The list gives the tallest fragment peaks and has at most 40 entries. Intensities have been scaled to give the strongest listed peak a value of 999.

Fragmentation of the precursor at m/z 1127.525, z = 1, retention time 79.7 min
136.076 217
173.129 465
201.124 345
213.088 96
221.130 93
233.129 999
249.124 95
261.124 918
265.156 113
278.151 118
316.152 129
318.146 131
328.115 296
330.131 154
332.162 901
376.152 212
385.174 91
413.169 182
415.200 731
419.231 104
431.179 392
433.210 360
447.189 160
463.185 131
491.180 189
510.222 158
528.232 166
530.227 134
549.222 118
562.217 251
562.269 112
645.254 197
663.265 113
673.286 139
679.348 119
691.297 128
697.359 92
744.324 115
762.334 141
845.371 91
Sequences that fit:
  TVDDPYATFV [high, 99%]
Molecular formula: C52H74N10O18; Bonds covered: 7 of 9; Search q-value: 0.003; Taxon: Homo sapiens; Neutral mass: 1126.518 Da; Residues whose order the peaks leave open: T1-V2, F9-V10
Explained peaks: [(332.162, "internal-PYA"), (173.129, "a2+"), (431.179, "b4+"), (433.210, "internal-PYAT"), (201.124, "b2+"), (328.115, "internal-DDP"), (136.076, "imm Y"), (376.152, "internal-DPY"), (491.180, "internal-DDPY"), (528.232, "b5+"), (447.189, "internal-DPYA"), (510.222, "b5-H2O+"), (330.131, "internal-VDD"), (762.334, "b7+"), (673.286, "b6-H2O+"), (316.152, "b3+"), (691.297, "b6+"), (679.348, "y6-H2O+"), (744.324, "b7-H2O+"), (265.156, "y2+"), (419.231, "y4-H2O+"), (697.359, "y6+"), (845.371, "b8-H2O+")]

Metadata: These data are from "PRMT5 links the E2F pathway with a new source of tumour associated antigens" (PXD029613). Origin (species): Homo sapiens. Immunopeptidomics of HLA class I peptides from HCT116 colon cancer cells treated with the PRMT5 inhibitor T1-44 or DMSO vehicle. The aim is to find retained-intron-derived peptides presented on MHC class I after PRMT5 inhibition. Sample conditions: strain: HCT116; material: colon cancer cells. These are peptides measured without any protease digest. Measured on Orbitrap Fusion Lumos.